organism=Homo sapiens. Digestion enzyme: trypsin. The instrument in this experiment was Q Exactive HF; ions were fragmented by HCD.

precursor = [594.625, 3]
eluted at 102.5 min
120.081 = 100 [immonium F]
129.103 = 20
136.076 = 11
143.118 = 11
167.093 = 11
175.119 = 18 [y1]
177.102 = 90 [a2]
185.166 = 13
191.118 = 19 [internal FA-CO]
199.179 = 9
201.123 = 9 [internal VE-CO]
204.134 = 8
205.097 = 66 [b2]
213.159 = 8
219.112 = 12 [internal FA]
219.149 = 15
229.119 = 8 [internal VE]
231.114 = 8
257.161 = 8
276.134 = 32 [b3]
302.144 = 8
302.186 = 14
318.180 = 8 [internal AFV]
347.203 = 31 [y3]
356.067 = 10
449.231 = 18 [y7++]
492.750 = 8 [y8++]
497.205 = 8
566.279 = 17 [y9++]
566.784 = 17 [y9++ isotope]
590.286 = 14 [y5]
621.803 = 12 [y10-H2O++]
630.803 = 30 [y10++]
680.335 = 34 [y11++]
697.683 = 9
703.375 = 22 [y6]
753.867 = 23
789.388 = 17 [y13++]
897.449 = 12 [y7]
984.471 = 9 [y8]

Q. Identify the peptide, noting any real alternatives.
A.
  GFAFVEFSH[+57.0215]LQDATR 0.90

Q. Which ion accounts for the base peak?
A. m/z 120.081 is immonium F: the immonium ion of phenylalanine.

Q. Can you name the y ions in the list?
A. y1, y3, y5, y6, y7, y8, y9, y10, y11 and y13.

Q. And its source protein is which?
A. RNA-binding protein 10 (RBM10, P98175), residues 172 to 186.

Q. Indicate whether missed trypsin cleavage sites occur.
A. No site was missed.